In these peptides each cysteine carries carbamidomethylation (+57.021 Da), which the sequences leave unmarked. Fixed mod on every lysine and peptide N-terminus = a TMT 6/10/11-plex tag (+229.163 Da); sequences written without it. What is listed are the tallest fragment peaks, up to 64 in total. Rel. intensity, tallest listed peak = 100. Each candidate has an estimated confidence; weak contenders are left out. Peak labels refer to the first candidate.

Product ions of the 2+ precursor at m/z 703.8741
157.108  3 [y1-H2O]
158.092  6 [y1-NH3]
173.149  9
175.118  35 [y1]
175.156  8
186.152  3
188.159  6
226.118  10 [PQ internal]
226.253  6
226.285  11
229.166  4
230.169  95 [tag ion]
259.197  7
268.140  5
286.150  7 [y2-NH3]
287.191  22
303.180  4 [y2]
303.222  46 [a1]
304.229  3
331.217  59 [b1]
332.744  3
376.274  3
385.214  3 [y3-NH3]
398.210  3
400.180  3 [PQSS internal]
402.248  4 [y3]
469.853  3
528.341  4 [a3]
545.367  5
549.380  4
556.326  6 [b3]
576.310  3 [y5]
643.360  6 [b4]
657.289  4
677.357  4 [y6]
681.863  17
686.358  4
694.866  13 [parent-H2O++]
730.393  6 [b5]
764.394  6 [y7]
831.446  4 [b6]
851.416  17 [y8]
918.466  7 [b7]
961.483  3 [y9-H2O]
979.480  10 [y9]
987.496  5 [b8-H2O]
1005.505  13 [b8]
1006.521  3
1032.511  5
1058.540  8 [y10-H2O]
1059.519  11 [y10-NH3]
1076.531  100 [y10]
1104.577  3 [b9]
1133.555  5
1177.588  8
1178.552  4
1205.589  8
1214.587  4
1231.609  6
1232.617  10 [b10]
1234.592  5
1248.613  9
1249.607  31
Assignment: TPQSSTSSVQR
Confidence: confident, 99%
Elemental formula: C54[13C]4H100N17[15N]O22
Calculated monoisotopic mass: 1405.7364 Da
Mass error: -2.0 ppm
Matched intensity: 70%
Cleavages seen: 10 of 10
Precursor neutral mass: 1405.734 Da
Order not fixed by the main ion series: none

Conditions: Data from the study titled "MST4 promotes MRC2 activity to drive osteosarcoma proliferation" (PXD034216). Sample from Homo sapiens. The sample: strain: SaOS-2; material: osteosarcoma cells; tmt mix: MST4 overexpression and empty vector control, three replicates each. Protease: trypsin. Instrument used: Orbitrap Fusion. Fragmentation used: HCD.